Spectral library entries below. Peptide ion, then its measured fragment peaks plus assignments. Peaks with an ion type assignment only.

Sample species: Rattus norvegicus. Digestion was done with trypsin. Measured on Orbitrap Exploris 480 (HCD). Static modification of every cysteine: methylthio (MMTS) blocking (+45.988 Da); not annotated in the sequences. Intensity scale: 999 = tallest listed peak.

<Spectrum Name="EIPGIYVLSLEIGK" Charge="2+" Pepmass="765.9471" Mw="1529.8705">
<mz_values>127.09 129.10 136.08 147.11 155.08 173.13 201.12 204.13 215.14 243.13 268.17 317.22 431.23 446.27 530.30 559.35 643.39 644.88 759.46 858.53 972.53 1021.59 1134.68 1191.70 1288.75</mz_values>
<intensity_values>60 125 127 107 469 52 86 178 517 133 391 94 211 61 168 64 97 999 395 344 102 684 117 237 345</intensity_values>
<annotation>"internal-PG-CO" "y1-H2O" "imm Y" "y1" "internal-PG" "internal-LS-CO" "internal-LS" "y2" "a2" "b2" "internal-IPG" "y3" "internal-PGIY" "y4" "internal-PGIYV" "y5" "internal-PGIYVL" "y12++" "y7" "y8" "b9" "y9" "y10" "y11" "y12"</annotation>
</Spectrum>
Conf.: very high, 99%

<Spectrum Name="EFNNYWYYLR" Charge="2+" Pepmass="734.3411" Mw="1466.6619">
<mz_values>120.08 136.08 159.09 175.12 249.12 259.11 288.21 451.27 614.33 650.26 800.41 963.47 1077.52 1191.56</mz_values>
<intensity_values>757 999 184 418 355 105 135 236 556 126 811 397 295 340</intensity_values>
<annotation>"imm F" "imm Y" "imm W" "y1" "a2" "b2-H2O" "y2" "y3" "y4" "b5-H2O" "y5" "y6" "y7" "y8"</annotation>
</Spectrum>
Conf.: very high, 99%